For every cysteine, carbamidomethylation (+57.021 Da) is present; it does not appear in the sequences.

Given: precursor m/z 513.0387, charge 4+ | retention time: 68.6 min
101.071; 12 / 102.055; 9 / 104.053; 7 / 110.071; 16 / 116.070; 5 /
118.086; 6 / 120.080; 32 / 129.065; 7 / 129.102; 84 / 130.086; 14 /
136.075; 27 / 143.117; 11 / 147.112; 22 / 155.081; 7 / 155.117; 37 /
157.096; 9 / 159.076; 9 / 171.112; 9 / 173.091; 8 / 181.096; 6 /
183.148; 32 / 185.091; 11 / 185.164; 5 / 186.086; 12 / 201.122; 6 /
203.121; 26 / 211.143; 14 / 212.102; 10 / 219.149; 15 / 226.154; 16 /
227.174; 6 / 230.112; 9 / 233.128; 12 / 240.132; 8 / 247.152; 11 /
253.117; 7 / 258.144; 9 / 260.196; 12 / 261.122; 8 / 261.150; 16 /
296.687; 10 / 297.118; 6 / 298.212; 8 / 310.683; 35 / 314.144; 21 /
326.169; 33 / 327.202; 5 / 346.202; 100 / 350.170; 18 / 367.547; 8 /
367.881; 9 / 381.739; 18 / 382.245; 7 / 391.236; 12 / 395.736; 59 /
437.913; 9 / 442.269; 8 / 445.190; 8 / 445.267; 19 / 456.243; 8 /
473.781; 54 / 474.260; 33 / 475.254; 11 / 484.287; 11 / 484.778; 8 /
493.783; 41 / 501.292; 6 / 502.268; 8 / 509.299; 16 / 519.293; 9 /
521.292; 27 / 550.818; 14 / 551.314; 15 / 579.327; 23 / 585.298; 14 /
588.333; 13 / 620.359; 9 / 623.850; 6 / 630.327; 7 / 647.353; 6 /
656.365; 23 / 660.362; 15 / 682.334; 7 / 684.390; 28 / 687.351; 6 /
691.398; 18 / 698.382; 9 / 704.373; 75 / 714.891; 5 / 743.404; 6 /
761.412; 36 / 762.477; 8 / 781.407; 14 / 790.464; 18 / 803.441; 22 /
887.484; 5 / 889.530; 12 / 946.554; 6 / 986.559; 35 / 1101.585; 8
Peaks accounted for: y1 +K = 147.112, y2 +L = 260.196, y3 +M = 391.236, y4 +Q = 519.293, y5 +Q = 647.353, y6 +G = 704.373, y7 +V = 803.441, b5 = 521.292, b5²⁺ = 261.150, b6 +V = 620.359, b6²⁺ = 310.683, b7 +A = 691.398, b7²⁺ = 346.202, b8 +V = 790.464, b8²⁺ = 395.736, b9 +V = 889.530, b9²⁺ = 445.267, b10 +G = 946.554, b10²⁺ = 473.781, b11²⁺ +A = 509.299, b13²⁺ +TG = 588.333, b14²⁺ +A = 623.850, y1-H2O = 129.102, y1-NH3 = 130.086, y4-NH3 = 502.268, y5-NH3 = 630.327, y6-NH3 = 687.351, b12-H2O²⁺ = 550.818, b12-NH3²⁺ = 551.314, b13-H2O²⁺ = 579.327, GA internal = 129.065, GL-CO internal = 143.117, AT-H2O internal = 155.081, VG internal = 157.096, TG internal = 159.076, GL internal = 171.112, AT internal = 173.091, GQ internal = 186.086, GAT-H2O internal = 212.102, GAT internal = 230.112, GQQ internal = 314.144, AVVG internal = 327.202, Q immonium = 101.071, M immonium = 104.053, H immonium = 110.071
ID: GRGLHVAVVGATGAVGQQMLK
Estimated confidence: 99%
Other possibilities: -
Molecular formula: C88H153N29O25S
Theoretical neutral mass: 2048.1313 Da
Bond coverage: 15 of 20
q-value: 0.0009
From protein: Aspartate-semialdehyde dehydrogenase (asd, Q04797)
Position in protein: 2-22
Taxon: Bacillus subtilis
Precursor neutral mass: 2048.126 Da

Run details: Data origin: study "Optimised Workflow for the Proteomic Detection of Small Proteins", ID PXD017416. The sample derives from Bacillus subtilis subsp. subtilis str. 168. Sample conditions: strain: 168 trp+; material: cells (intracellular proteins); extract: Lys-C digest; method: Q Exactive, HCD. Dissociation method: HCD.